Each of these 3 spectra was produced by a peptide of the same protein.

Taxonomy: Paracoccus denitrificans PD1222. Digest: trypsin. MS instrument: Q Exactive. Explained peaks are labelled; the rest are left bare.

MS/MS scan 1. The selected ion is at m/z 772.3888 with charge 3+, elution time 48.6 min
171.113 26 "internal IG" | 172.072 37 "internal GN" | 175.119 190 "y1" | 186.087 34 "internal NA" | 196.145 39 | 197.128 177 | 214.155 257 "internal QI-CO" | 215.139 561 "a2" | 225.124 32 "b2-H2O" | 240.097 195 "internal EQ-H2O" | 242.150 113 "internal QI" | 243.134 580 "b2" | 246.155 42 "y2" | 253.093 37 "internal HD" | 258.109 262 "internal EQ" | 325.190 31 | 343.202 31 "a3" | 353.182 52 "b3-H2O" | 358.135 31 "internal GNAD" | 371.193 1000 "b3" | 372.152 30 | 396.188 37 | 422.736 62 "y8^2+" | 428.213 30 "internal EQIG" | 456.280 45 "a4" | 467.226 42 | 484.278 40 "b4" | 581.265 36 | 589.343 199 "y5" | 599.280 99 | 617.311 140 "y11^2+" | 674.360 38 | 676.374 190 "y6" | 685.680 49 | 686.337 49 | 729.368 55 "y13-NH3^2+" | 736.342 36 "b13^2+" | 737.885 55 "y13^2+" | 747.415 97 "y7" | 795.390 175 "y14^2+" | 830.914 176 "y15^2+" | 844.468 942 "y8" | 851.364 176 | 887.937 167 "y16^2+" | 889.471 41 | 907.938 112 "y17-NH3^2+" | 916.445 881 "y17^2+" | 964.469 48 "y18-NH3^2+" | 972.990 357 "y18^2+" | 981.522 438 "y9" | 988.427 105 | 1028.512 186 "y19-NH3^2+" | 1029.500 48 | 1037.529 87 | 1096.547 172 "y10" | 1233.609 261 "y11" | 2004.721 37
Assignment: IEQIGNADQIHDHPASPFVAR
Probability correct: 0.99
Could also be: n/a

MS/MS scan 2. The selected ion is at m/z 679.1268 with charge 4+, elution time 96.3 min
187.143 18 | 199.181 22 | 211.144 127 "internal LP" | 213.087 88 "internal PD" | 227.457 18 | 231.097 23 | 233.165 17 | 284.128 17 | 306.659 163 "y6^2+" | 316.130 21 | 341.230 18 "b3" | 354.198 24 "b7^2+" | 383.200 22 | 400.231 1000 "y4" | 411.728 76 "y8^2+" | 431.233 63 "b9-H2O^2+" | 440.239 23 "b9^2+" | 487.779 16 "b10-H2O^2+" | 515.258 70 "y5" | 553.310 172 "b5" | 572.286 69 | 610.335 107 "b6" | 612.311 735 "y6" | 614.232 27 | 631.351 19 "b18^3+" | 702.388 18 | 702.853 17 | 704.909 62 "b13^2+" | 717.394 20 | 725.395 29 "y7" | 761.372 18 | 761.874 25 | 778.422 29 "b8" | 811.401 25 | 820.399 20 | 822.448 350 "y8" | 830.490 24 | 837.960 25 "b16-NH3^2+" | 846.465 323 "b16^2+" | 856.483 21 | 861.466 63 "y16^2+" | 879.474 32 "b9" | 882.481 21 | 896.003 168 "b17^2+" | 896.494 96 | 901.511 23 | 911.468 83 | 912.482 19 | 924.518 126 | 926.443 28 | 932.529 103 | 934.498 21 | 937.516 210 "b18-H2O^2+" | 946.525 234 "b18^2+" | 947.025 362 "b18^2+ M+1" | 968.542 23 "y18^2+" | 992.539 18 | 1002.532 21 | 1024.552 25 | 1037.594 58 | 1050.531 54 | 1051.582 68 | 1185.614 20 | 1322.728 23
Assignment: RALPDGPATLFLRPADVTPLPDPAGR
Probability correct: 0.99
Could also be: n/a

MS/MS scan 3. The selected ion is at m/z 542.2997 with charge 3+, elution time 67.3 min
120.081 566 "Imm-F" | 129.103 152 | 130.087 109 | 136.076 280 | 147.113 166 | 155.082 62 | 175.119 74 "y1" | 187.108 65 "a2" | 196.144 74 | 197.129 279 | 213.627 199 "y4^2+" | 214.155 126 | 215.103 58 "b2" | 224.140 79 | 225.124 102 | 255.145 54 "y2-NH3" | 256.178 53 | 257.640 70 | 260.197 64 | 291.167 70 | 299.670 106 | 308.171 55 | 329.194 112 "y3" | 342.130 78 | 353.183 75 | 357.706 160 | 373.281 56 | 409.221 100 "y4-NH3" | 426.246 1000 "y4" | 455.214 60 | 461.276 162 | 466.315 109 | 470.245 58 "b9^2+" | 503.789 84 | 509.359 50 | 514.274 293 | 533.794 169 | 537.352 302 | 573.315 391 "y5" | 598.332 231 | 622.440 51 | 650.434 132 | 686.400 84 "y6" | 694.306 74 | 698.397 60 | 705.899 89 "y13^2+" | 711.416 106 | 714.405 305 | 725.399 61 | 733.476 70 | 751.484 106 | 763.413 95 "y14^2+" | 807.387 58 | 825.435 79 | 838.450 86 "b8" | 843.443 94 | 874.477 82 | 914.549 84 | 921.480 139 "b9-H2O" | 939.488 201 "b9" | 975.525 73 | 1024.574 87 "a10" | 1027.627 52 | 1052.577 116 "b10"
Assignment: VDLRPEAGTIFPGPR
Probability correct: 0.99
Could also be: n/a
Likely co-fragmented peptide: RVPIALTYIHGIGSK, charge 3, m/z 542.32; its peaks: y1 (147.11) | b2 (256.18) | y3 (291.17) | y5 (461.28) | b4 (466.32) | b5 (537.35) | y6 (598.33) | b6 (650.43) | y7 (711.42) | b7 (751.48) | y8 (874.48) | b8 (914.55) | y9 (975.53) | b9 (1027.63)

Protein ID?
Sulfate ABC transporter, ATPase subunit (Pden_1797, A1B300).

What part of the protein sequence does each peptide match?
IEQIGNADQIHDHPASPFVAR (215-235), RALPDGPATLFLRPADVTPLPDPAGR (265-290), VDLRPEAGTIFPGPR (339-353).

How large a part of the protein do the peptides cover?
They cover 62 of 371 residues (17%).